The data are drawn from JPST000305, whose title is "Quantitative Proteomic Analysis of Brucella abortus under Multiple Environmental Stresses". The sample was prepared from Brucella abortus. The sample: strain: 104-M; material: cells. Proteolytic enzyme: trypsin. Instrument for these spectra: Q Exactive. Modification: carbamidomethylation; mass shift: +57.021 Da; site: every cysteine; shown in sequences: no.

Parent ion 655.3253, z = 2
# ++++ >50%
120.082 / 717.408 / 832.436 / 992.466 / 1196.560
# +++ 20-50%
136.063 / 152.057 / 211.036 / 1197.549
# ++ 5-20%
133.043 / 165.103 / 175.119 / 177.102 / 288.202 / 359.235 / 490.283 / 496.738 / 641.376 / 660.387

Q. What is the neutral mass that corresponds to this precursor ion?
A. The calculation (m/z − 1.00728) × 2 returns 1308.636 Da.

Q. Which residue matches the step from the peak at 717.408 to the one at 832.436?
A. The step is 115.028; asparagine (N) with deamidation has residue mass 115.027 and matches it.

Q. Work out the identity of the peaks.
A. 120.082 is immonium F | 133.043 is immonium C(cam) | 175.119 is y1 | 288.202 is y2 | 490.283 is y4 | 496.738 is y9^2 | 660.387 is y6 | 717.408 is y7 | 832.436 is y8 | 992.466 is y9 | 1196.560 is y11

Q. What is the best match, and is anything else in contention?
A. IGFCN[Deamidated]GGLMALR [99%]